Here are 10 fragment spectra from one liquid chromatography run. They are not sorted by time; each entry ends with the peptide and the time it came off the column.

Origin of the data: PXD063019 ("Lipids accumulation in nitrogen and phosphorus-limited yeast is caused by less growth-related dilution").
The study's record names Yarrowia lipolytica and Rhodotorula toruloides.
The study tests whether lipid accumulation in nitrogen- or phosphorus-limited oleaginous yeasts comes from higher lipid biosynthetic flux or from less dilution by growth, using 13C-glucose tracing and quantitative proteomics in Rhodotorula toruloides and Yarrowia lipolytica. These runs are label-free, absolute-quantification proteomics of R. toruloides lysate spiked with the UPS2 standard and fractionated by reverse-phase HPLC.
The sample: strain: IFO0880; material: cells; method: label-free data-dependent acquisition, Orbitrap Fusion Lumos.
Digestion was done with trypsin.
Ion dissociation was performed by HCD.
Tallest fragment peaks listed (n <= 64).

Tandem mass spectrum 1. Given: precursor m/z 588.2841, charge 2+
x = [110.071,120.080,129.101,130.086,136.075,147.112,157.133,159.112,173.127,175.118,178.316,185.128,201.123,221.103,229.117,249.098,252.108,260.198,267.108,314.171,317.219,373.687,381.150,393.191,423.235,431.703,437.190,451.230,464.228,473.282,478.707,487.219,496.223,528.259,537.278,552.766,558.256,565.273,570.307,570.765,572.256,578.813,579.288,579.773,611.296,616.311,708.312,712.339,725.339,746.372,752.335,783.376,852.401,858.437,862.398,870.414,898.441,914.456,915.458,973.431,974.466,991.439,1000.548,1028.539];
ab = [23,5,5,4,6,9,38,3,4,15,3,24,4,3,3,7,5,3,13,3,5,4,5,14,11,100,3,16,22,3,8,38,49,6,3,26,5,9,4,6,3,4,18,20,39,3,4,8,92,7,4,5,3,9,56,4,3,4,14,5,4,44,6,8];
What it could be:
1. ALEHNFASMR - 99%
Ions assigned: 175.118 -> y1, 393.191 -> y3, 464.228 -> y4, 611.296 -> y5, 725.339 -> y6, 862.398 -> y7, 431.703 -> y7^2, 991.439 -> y8, 496.223 -> y8^2, 552.766 -> y9^2, 185.128 -> b2, 314.171 -> b3, 451.230 -> b4, 565.273 -> b5, 712.339 -> b6, 783.376 -> b7, 870.414 -> b8, 708.312 -> y6-17, 973.431 -> y8-18, 487.219 -> y8-18^2, 852.401 -> b8-18, 157.133 -> a2, 423.235 -> a4, 537.278 -> a5, 579.773 -> p-17^2, 249.098 -> internal EH-18, 252.108 -> internal HN, 267.108 -> internal EH, 381.150 -> internal EHN, 110.071 -> imm(H), 120.080 -> imm(F)
RT (min): 49.9

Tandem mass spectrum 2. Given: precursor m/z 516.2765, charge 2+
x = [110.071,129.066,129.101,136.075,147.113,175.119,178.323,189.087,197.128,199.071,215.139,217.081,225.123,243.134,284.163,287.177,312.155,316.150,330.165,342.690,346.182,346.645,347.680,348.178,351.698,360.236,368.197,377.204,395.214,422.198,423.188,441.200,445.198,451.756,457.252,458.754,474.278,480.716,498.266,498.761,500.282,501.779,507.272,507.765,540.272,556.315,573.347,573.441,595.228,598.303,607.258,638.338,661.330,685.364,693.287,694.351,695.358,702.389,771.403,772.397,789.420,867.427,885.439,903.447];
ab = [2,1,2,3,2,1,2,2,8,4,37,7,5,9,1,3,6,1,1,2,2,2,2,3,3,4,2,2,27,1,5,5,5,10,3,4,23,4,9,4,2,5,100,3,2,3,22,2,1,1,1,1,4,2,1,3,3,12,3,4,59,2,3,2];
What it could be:
1. ELSEVNGRK - 99%
Ions assigned: 147.113 -> y1, 360.236 -> y3, 474.278 -> y4, 573.347 -> y5, 287.177 -> y5^2, 702.389 -> y6, 351.698 -> y6^2, 789.420 -> y7, 395.214 -> y7^2, 451.756 -> y8^2, 243.134 -> b2, 330.165 -> b3, 885.439 -> b8, 129.101 -> y1-18, 457.252 -> y4-17, 556.315 -> y5-17, 685.364 -> y6-17, 342.690 -> y6-18^2, 771.403 -> y7-18, 772.397 -> y7-17, 225.123 -> b2-18, 312.155 -> b3-18, 441.200 -> b4-18, 540.272 -> b5-18, 867.427 -> b8-18, 215.139 -> a2, 507.272 -> p-18^2, 507.765 -> p-17^2, 189.087 -> internal SE-28, 199.071 -> internal SE-18, 217.081 -> internal SE, 316.150 -> internal SEV
RT (min): 18.3

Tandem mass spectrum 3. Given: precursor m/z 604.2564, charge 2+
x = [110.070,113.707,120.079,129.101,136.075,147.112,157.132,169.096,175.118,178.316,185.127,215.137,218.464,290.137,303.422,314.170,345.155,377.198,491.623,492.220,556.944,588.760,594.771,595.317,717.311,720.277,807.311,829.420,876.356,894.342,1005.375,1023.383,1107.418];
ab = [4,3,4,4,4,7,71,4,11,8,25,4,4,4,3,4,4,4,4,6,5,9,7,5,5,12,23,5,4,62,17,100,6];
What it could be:
1. AIESSC(nem)DMAR - 99%
Ions assigned: 175.118 -> y1, 377.198 -> y3, 492.220 -> y4, 720.277 -> y5, 807.311 -> y6, 894.342 -> y7, 1023.383 -> y8, 185.127 -> b2, 314.170 -> b3, 1005.375 -> y8-18, 157.132 -> a2
RT (min): 38.2

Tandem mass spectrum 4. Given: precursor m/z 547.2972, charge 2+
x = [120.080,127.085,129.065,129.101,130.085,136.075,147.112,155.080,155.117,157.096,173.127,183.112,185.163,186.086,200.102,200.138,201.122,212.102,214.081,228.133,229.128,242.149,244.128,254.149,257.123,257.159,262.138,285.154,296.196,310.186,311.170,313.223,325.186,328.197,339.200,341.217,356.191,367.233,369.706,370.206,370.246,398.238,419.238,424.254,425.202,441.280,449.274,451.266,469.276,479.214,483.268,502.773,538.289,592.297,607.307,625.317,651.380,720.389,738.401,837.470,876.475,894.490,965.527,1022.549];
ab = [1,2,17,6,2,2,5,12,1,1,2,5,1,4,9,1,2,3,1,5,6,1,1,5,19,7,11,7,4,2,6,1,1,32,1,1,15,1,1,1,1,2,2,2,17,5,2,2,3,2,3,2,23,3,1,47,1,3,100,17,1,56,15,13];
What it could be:
1. AGAGVLSLYDK - 99%
Ions assigned: 147.112 -> y1, 262.138 -> y2, 425.202 -> y3, 538.289 -> y4, 625.317 -> y5, 738.401 -> y6, 369.706 -> y6^2, 837.470 -> y7, 419.238 -> y7^2, 894.490 -> y8, 965.527 -> y9, 483.268 -> y9^2, 1022.549 -> y10, 129.065 -> b2, 200.102 -> b3, 257.123 -> b4, 356.191 -> b5, 469.276 -> b6, 129.101 -> y1-18, 130.085 -> y1-17, 244.128 -> y2-18, 607.307 -> y5-18, 720.389 -> y6-18, 876.475 -> y8-18, 502.773 -> y10-18^2, 451.266 -> b6-18, 651.380 -> b8-18, 229.128 -> a4, 328.197 -> a5, 441.280 -> a6, 157.096 -> internal GV, 173.127 -> internal LS-28, 183.112 -> internal LS-18, 186.086 -> internal GAG, 201.122 -> internal LS, 228.133 -> internal AGV, 285.154 -> internal GAGV, 341.217 -> internal AGVL, 479.214 -> internal SLYD, 136.075 -> imm(Y)
RT (min): 61.1

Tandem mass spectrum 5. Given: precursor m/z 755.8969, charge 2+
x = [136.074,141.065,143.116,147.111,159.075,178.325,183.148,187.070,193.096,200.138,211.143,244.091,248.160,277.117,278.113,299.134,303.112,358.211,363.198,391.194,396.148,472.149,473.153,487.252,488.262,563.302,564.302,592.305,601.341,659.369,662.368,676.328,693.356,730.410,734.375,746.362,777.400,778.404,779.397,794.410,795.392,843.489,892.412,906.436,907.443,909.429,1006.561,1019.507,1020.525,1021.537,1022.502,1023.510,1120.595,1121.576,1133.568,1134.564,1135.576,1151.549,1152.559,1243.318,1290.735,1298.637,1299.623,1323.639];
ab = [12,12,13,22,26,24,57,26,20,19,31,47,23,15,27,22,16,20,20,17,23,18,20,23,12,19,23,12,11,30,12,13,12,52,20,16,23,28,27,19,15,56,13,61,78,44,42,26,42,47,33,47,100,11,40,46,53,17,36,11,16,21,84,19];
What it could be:
1. GYGINYLAGDQVIK - 99%
Ions assigned: 147.111 -> y1, 659.369 -> y6, 730.410 -> y7, 843.489 -> y8, 1006.561 -> y9, 1120.595 -> y10, 278.113 -> b3, 391.194 -> b4, 909.429 -> b9, 892.412 -> b9-17, 193.096 -> a2, 363.198 -> a4, 244.091 -> internal AGD, 136.074 -> imm(Y)
RT (min): 65.0

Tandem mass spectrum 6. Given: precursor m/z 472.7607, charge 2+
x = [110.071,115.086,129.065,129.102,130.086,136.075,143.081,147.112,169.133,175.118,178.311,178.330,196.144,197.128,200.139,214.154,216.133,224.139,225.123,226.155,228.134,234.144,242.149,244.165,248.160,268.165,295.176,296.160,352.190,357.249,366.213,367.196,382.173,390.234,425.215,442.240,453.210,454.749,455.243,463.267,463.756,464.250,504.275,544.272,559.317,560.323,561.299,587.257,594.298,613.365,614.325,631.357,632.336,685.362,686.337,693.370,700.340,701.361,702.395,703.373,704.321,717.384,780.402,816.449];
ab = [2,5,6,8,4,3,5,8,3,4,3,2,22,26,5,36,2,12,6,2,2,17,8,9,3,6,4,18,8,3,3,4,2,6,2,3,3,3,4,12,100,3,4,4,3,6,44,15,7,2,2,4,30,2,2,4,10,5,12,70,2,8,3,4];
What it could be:
1. QIAAGNGVSK - 99%
Ions assigned: 147.112 -> y1, 234.144 -> y2, 390.234 -> y4, 504.275 -> y5, 561.299 -> y6, 632.336 -> y7, 703.373 -> y8, 352.190 -> y8^2, 816.449 -> y9, 242.149 -> b2, 129.102 -> y1-18, 130.086 -> y1-17, 216.133 -> y2-18, 544.272 -> y6-17, 614.325 -> y7-18, 685.362 -> y8-18, 224.139 -> b2-18, 225.123 -> b2-17, 295.176 -> b3-18, 296.160 -> b3-17, 366.213 -> b4-18, 367.196 -> b4-17, 594.298 -> b7-18, 693.370 -> b8-18, 780.402 -> b9-18, 214.154 -> a2, 463.756 -> p-18^2, 464.250 -> p-17^2, 115.086 -> internal AA-28, 129.065 -> internal AG, 143.081 -> internal AA
RT (min): 36.1

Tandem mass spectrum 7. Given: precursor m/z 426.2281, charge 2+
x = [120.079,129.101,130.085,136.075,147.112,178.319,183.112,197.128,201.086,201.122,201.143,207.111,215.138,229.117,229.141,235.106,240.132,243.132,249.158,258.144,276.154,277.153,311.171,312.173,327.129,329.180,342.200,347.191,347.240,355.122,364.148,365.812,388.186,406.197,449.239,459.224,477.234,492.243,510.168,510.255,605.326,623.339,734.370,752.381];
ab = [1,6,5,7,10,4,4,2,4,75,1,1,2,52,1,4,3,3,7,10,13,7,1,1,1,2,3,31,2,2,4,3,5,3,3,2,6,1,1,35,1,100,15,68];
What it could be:
1. VELYAEK - 99%
Ions assigned: 147.112 -> y1, 276.154 -> y2, 347.191 -> y3, 510.255 -> y4, 623.339 -> y5, 312.173 -> y5^2, 752.381 -> y6, 229.117 -> b2, 342.200 -> b3, 129.101 -> y1-18, 130.085 -> y1-17, 258.144 -> y2-18, 329.180 -> y3-18, 492.243 -> y4-18, 605.326 -> y5-18, 734.370 -> y6-18, 201.122 -> a2, 201.086 -> internal AE, 207.111 -> internal YA-28, 215.138 -> internal EL-28, 235.106 -> internal YA, 243.132 -> internal EL, 249.158 -> internal LY-28, 277.153 -> internal LY, 364.148 -> internal YAE, 388.186 -> internal ELY-18, 406.197 -> internal ELY, 477.234 -> internal ELYA, 136.075 -> imm(Y)
RT (min): 62.4

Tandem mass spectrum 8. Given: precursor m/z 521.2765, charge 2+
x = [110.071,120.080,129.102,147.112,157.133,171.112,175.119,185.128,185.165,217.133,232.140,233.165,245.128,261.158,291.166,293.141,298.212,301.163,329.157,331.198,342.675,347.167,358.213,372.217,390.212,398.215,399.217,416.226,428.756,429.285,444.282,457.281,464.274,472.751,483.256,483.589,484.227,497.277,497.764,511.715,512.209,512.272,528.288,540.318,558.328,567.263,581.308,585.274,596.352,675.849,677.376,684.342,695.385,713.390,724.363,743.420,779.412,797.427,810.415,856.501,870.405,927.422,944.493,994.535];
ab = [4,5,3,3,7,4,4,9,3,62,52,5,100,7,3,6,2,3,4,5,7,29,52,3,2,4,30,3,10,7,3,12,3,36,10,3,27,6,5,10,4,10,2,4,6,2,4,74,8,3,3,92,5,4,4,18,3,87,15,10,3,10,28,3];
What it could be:
1. PFIVTHDGR - 99%
Ions assigned: 175.119 -> y1, 232.140 -> y2, 347.167 -> y3, 484.227 -> y4, 585.274 -> y5, 293.141 -> y5^2, 684.342 -> y6, 342.675 -> y6^2, 797.427 -> y7, 399.217 -> y7^2, 944.493 -> y8, 472.751 -> y8^2, 245.128 -> b2, 358.213 -> b3, 457.281 -> b4, 558.328 -> b5, 695.385 -> b6, 810.415 -> b7, 329.157 -> y3-18, 567.263 -> y5-18, 779.412 -> y7-18, 390.212 -> y7-18^2, 540.318 -> b5-18, 677.376 -> b6-18, 217.133 -> a2, 429.285 -> a4, 512.272 -> p-18^2, 233.165 -> internal FI-28, 261.158 -> internal FI, 110.071 -> imm(H), 120.080 -> imm(F)
RT (min): 50.0

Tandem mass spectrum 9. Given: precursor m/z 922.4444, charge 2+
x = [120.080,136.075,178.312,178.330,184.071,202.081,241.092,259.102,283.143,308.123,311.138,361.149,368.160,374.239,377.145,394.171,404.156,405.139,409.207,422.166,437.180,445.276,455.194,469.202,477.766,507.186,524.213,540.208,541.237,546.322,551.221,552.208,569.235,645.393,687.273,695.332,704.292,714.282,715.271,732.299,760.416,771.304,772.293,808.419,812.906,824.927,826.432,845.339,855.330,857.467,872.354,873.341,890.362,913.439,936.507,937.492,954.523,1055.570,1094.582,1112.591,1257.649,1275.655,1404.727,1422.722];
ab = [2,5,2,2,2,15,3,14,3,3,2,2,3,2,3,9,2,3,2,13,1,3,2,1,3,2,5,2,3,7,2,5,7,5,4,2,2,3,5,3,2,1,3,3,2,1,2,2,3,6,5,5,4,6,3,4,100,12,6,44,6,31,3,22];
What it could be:
1. NSGYFYGTPPDVTANLK - 99%
Ions assigned: 374.239 -> y3, 445.276 -> y4, 546.322 -> y5, 645.393 -> y6, 760.416 -> y7, 857.467 -> y8, 954.523 -> y9, 477.766 -> y9^2, 1055.570 -> y10, 1112.591 -> y11, 1275.655 -> y12, 1422.722 -> y13, 202.081 -> b2, 259.102 -> b3, 422.166 -> b4, 569.235 -> b5, 732.299 -> b6, 890.362 -> b8, 936.507 -> y9-18, 937.492 -> y9-17, 1094.582 -> y11-18, 1257.649 -> y12-18, 1404.727 -> y13-18, 812.906 -> y15-18^2, 184.071 -> b2-18, 241.092 -> b3-18, 404.156 -> b4-18, 405.139 -> b4-17, 551.221 -> b5-18, 552.208 -> b5-17, 714.282 -> b6-18, 715.271 -> b6-17, 771.304 -> b7-18, 772.293 -> b7-17, 872.354 -> b8-18, 873.341 -> b8-17, 394.171 -> a4, 541.237 -> a5, 913.439 -> p-18^2, 283.143 -> internal YF-28, 308.123 -> internal SGY, 311.138 -> internal YF, 368.160 -> internal GYF, 409.207 -> internal PPDV, 455.194 -> internal SGYF, 120.080 -> imm(F), 136.075 -> imm(Y)
RT (min): 64.4

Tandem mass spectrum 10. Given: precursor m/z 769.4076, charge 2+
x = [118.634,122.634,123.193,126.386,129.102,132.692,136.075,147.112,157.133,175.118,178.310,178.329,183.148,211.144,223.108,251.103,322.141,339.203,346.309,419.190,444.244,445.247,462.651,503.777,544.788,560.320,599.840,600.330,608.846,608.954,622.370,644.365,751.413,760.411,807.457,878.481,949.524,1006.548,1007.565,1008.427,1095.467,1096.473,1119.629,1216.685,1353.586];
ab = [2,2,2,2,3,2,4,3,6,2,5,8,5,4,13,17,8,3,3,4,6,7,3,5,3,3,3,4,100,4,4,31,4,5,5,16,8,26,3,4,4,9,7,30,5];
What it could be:
1. SYAPLGAANATAFRK - 99%
Ions assigned: 147.112 -> y1, 622.370 -> y5, 807.457 -> y7, 878.481 -> y8, 949.524 -> y9, 1006.548 -> y10, 503.777 -> y10^2, 1119.629 -> y11, 560.320 -> y11^2, 1216.685 -> y12, 608.846 -> y12^2, 644.365 -> y13^2, 251.103 -> b2, 322.141 -> b3, 419.190 -> b4, 129.102 -> y1-18, 599.840 -> y12-18^2, 600.330 -> y12-17^2, 223.108 -> a2, 760.411 -> p-18^2, 183.148 -> internal PL-28, 211.144 -> internal PL, 339.203 -> internal APLG, 445.247 -> internal YAPL, 136.075 -> imm(Y)
RT (min): 44.9